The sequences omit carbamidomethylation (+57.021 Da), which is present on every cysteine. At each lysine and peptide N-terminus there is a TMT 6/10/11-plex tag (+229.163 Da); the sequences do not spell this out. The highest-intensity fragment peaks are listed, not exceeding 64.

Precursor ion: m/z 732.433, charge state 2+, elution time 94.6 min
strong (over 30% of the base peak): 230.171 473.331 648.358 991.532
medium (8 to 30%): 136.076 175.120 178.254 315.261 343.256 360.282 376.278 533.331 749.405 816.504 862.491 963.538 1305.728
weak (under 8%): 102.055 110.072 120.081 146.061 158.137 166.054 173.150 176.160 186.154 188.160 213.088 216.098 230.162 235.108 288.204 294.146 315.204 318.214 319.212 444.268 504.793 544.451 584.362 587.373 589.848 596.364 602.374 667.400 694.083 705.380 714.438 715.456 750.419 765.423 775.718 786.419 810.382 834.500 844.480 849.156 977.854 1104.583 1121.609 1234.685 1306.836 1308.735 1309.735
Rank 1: LW[Trp->Kynurenin]DTLEPK
Assignment confidence: very likely, 90%
Not ruled out: none in contention
PTMs: oxidation to kynurenine on W2
Calculated monoisotopic mass: 1462.8437 Da
Explained intensity: 66%
Bond coverage: 7 of 7
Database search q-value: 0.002
Measured neutral mass: 1462.851 Da
Order not shown by the fragments: none
Annotated peaks: imm E 102.055, cleaved tag 230.171, a1 315.261, b1 343.256, y1 376.278, y2 473.331, b2 533.331, y3-H2O 584.362, y3 602.374, b3 648.358, y4 715.456, b4 749.405, y5 816.504, a5 834.500, b5-H2O 844.480, b5 862.491, a6 963.538, b6 991.532, y7-NH3 1104.583, y7 1121.609

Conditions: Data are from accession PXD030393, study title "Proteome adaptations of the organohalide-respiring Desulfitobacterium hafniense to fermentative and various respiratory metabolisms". The sample was sourced from Desulfitobacterium hafniense DCB-2. Experimental condition: strain: DCB-2; material: cells; extract: OFF-Gel peptide fraction; fraction: 02. The protein sample was treated with trypsin for digestion. Note that the data were acquired on Orbitrap Fusion Lumos with HCD fragmentation.